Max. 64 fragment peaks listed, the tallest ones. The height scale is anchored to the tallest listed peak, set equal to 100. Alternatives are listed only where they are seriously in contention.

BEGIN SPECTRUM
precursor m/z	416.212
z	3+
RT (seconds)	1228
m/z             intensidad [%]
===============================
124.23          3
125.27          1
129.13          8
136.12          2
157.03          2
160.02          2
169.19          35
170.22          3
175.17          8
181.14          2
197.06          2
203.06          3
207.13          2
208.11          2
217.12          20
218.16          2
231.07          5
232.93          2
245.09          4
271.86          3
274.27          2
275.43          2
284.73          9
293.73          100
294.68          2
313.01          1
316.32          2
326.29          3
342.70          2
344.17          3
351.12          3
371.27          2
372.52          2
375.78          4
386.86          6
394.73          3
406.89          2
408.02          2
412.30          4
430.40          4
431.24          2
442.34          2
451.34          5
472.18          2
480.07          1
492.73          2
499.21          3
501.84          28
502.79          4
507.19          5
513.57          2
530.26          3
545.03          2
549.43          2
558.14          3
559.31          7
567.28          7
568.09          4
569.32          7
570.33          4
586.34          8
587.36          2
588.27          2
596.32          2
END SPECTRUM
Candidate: LMTEADPTGRR, confident, 99%
Mods: none | Theoretical neutral mass: 1245.6136 Da | Explained intensity: 48% | Bonds covered: 3 of 10 | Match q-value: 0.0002 | Taxon: Methylorubrum extorquens | Neutral mass: 1245.614 Da | Residues the ladder does not order: L1-M2, T3-D6, P7-R10
Identified fragments: y1 (175.17), a2 (217.12), b2 (245.09), y5-H2O(2+) (284.73), y5(2+) (293.73), y9(2+) (501.84), y5 (586.34), y5 M+1 (587.36)

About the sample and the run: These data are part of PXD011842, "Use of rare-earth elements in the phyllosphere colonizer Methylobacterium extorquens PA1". Derived from Methylorubrum extorquens PA1. Sample conditions: strain: PA1; material: bacterial cells; setting: in planta (Arabidopsis thaliana phyllosphere). The protein sample was treated with trypsin for digestion. Fragmentation by HCD; spectra measured on Orbitrap Fusion. Fragment tolerance: 0.5 m/z.